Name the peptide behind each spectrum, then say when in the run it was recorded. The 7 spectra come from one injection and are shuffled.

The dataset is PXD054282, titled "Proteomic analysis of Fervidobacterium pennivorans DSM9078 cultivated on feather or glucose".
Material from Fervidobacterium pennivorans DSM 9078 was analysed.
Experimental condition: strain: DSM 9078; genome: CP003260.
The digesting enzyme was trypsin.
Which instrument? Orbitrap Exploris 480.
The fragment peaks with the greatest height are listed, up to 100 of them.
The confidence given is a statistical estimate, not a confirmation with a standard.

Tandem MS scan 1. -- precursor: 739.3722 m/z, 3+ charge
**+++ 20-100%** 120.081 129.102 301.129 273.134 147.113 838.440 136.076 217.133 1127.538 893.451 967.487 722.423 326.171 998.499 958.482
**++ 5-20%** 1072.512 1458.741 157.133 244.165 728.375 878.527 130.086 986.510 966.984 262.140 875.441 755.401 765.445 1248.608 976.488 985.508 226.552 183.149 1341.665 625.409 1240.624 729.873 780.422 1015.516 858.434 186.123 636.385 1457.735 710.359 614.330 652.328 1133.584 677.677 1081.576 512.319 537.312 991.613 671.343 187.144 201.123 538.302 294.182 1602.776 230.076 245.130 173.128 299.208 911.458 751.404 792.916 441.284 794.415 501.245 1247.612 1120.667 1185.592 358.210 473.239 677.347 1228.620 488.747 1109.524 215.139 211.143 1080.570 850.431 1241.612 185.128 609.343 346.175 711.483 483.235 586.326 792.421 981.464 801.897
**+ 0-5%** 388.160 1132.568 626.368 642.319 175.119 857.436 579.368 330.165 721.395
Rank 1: HYSIIGGFTIESMKNYLDK (99%)
Assignments: {"y1 +K": 147.11, "y2 +D": 262.14, "y5 +NYL": 652.33, "y6 +K": 780.42, "y7 +M": 911.46, "y8 +S": 998.50, "y9 +E": 1127.54, "y10 +I": 1240.62, "y11 +T": 1341.67, "y14 +GGF": 1602.78, "y14 2+": 801.90, "y15 2+ +I": 858.43, "y17 2+ +SI": 958.48, "b2 +HY": 301.13, "b3 +S": 388.16, "b4 +I": 501.25, "b5 +I": 614.33, "b6 +G": 671.34, "b7 +G": 728.38, "b8 +F": 875.44, "b9 +T": 976.49, "b9 2+": 488.75, "y1-H2O": 129.10, "y1-NH3": 130.09, "y7-H2O": 893.45, "y8-NH3": 981.46, "y9-H2O": 1109.52, "b4-H2O": 483.24, "b7-H2O": 710.36, "b8-H2O": 857.44, "a2": 273.13, "SI-CO internal": 173.13, "TI-CO internal": 187.14, "SI internal": 201.12, "TI internal": 215.14, "IES internal": 330.17, "imm F": 120.08, "imm Y": 136.08}
Elution time: 82.3 minutes

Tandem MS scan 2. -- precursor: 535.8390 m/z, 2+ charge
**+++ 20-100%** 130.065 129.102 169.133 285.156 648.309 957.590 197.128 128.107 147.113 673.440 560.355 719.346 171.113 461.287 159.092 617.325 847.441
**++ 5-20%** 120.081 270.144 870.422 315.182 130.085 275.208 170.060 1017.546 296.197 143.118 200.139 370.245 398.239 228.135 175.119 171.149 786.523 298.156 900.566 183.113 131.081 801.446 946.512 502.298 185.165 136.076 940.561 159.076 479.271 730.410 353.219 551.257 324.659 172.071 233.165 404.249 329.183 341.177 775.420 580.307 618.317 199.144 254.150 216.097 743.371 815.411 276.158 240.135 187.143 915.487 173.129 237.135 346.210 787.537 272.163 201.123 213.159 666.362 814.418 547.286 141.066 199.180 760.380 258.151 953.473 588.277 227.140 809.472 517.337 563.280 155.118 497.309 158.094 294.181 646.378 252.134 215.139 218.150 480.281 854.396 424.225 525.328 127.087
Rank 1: IGNLIVWKK (99%)
Assignments: {"y1 +K": 147.11, "y2 +K": 275.21, "y3 +W": 461.29, "y4 +V": 560.36, "y5 +I": 673.44, "y6 +L": 786.52, "y7 +N": 900.57, "y8 +G": 957.59, "b2 +IG": 171.11, "b3 +N": 285.16, "b4 +L": 398.24, "y1-H2O": 129.10, "y1-NH3": 130.09, "y8-NH3": 940.56, "a2": 143.12, "a4": 370.25, "imm W": 159.09}
Looks chimeric with: GTLNTVAVKAPGFGDR [z=3] - b2 159.08, y1 175.12, y5 551.26, y6 648.31, y7 719.35, y8 847.44, y9 946.51, y10 1017.55
Elution time: 49.5 minutes

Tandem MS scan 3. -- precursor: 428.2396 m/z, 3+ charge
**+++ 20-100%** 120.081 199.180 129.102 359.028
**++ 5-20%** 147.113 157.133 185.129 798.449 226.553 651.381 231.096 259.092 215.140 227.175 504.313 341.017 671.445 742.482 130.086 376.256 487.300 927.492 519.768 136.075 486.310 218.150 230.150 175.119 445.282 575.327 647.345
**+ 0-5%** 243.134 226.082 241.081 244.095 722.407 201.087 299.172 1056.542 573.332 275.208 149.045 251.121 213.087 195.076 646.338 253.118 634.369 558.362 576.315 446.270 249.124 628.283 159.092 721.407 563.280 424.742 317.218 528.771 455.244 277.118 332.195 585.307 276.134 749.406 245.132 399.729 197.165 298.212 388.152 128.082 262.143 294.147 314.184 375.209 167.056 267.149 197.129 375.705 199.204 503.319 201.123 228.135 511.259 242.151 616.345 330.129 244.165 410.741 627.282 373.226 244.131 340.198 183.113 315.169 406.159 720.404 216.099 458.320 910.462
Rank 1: LIEEFFQTKK (99%)
Assignments: {"y1 +K": 147.11, "y2 +K": 275.21, "y3 +T": 376.26, "y4 +Q": 504.31, "y5 +F": 651.38, "y6 +F": 798.45, "y6 2+": 399.73, "y7 +E": 927.49, "y8 +E": 1056.54, "y8 2+": 528.77, "y9 2+ +I": 585.31, "b2 +LI": 227.18, "y1-H2O": 129.10, "y1-NH3": 130.09, "y7-NH3": 910.46, "y7-H2O 2+": 455.24, "y8-H2O 2+": 519.77, "a2": 199.18, "IE-CO internal": 215.14, "TK internal": 230.15, "EE-CO internal": 231.10, "EE-H2O internal": 241.08, "IE internal": 243.13, "EF-CO internal": 249.12, "EE internal": 259.09, "FQ internal": 276.13, "EF internal": 277.12, "EEF-H2O internal": 388.15, "EEF internal": 406.16, "imm F": 120.08}
Looks chimeric with: IALLLQGK [z=2] - b2 185.13, b3 298.21, y3 332.20, y5 558.36, y6 671.45, y7 742.48
Elution time: 58.0 minutes

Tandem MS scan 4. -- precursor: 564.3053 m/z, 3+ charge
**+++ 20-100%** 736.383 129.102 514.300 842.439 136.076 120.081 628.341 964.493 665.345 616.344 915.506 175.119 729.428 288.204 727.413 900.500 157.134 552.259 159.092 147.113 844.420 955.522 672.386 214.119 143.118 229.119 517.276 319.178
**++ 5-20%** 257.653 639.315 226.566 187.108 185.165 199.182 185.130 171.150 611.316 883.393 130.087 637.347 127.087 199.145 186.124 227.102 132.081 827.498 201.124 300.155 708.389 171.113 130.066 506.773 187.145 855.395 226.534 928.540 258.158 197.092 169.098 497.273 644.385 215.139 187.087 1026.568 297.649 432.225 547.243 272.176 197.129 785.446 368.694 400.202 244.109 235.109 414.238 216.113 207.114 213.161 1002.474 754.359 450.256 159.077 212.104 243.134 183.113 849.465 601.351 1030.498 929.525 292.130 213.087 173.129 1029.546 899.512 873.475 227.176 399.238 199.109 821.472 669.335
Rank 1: M[+15.9949]RTFIAIDVNPEIR (99%)
Assignments: {"y1 +R": 175.12, "y2 +I": 288.20, "y4 +PE": 514.30, "y4 2+": 257.65, "y5 +N": 628.34, "y6 +V": 727.41, "y7 +D": 842.44, "y8 +I": 955.52, "y9 +A": 1026.57, "b4": 552.26, "b5 +I": 665.35, "b6 +A": 736.38, "b6 2+": 368.69, "b7 +I": 849.47, "b8 +D": 964.49, "y3-H2O": 399.24, "y4-NH3": 497.27, "y5-NH3": 611.32, "b6-CH4SO": 672.39, "b8-CH4SO": 900.50, "a5": 637.35, "a6": 708.39, "a7": 821.47, "AID internal": 300.16, "imm F": 120.08}
Elution time: 65.5 minutes

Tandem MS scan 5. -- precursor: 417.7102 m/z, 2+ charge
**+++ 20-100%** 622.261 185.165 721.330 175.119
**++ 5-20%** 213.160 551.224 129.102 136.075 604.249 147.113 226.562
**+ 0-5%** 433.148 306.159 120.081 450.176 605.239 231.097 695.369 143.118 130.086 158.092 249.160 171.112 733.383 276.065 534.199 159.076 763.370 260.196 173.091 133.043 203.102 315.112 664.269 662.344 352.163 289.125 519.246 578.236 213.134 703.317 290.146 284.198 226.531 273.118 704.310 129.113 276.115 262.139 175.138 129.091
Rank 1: IVATC[+57.0215]DR (99%)
Assignments: {"y1 +R": 175.12, "y2 +D": 290.15, "y3 +C[+57.0215]": 450.18, "y4 +T": 551.22, "y4 2+": 276.12, "y5 +A": 622.26, "y6 +V": 721.33, "b2 +IV": 213.16, "b3 +A": 284.20, "y1-NH3": 158.09, "y2-NH3": 273.12, "y3-NH3": 433.15, "y4-NH3": 534.20, "y5-H2O": 604.25, "y5-NH3": 605.24, "y6-H2O": 703.32, "y6-H2O 2+": 352.16, "a2": 185.17, "VA-CO internal": 143.12, "VA internal": 171.11, "AT internal": 173.09, "C[+57.0215]D internal": 276.07, "imm R": 129.11, "imm C(cam)": 133.04}
Elution time: 15.4 minutes

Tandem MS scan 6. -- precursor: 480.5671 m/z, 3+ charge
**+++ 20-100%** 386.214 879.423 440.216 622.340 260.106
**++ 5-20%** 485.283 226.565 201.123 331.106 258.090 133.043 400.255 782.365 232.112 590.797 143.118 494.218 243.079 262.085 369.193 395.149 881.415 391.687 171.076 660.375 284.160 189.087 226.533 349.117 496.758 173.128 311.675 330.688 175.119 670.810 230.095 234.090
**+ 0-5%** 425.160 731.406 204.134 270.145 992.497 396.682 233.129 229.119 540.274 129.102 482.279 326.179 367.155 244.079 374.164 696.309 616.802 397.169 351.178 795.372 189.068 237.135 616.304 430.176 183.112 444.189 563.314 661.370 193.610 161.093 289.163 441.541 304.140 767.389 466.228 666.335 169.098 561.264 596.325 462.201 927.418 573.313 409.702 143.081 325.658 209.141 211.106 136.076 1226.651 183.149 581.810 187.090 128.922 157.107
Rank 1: VC[+57.0215]TSLPC[+57.0215]HVPGGR (99%)
Assignments: {"y1 +R": 175.12, "y3 +GG": 289.16, "y4 +P": 386.21, "y4 2+": 193.61, "y5 +V": 485.28, "y6 +H": 622.34, "y6 2+": 311.68, "y7 +C[+57.0215]": 782.37, "y7 2+": 391.69, "y8 +P": 879.42, "y8 2+": 440.22, "y9 +L": 992.50, "y9 2+": 496.76, "y10 2+ +S": 540.27, "y11 2+ +T": 590.80, "y12 2+ +C[+57.0215]": 670.81, "b2 +VC[+57.0215]": 260.11, "b5 +TSL": 561.26, "y1-H2O": 157.11, "y4-NH3": 369.19, "b4-H2O": 430.18, "a2": 232.11, "TS-CO internal": 161.09, "TS-H2O internal": 171.08, "SL-CO internal": 173.13, "SL-H2O internal": 183.11, "TS internal": 189.09, "SL internal": 201.12, "HV-CO internal": 209.14, "PC[+57.0215]-CO internal": 230.10, "C[+57.0215]T-CO internal": 234.09, "HV internal": 237.14, "PC[+57.0215] internal": 258.09, "C[+57.0215]T internal": 262.09, "C[+57.0215]TS-H2O internal": 331.11, "C[+57.0215]TS internal": 349.12, "PC[+57.0215]H internal": 395.15, "C[+57.0215]TSL internal": 462.20, "PC[+57.0215]HV internal": 494.22, "imm C(cam)": 133.04}
Elution time: 32.2 minutes

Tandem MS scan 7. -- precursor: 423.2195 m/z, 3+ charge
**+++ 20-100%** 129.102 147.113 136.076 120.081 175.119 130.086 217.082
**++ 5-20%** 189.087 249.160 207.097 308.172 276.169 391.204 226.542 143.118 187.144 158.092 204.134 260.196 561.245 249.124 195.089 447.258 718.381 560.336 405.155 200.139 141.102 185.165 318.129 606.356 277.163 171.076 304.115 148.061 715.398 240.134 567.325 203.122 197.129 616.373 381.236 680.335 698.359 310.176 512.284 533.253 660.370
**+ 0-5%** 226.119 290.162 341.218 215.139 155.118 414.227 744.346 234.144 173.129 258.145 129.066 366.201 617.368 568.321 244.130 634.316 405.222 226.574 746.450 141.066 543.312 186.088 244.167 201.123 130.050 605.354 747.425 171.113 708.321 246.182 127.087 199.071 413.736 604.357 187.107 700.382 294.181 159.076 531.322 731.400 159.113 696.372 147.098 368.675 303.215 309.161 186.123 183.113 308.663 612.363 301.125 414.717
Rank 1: GREM[+15.9949]AFIDKGK (90%)
Assignments: {"y1 +K": 147.11, "y2 +G": 204.13, "y4 +DK": 447.26, "y5 +I": 560.34, "b5": 561.25, "b6 +F": 708.32, "y1-H2O": 129.10, "y1-NH3": 130.09, "y2-H2O": 186.12, "y2-NH3": 187.11, "y5-NH3": 543.31, "a5": 533.25, "imm F": 120.08}
Elution time: 17.2 minutes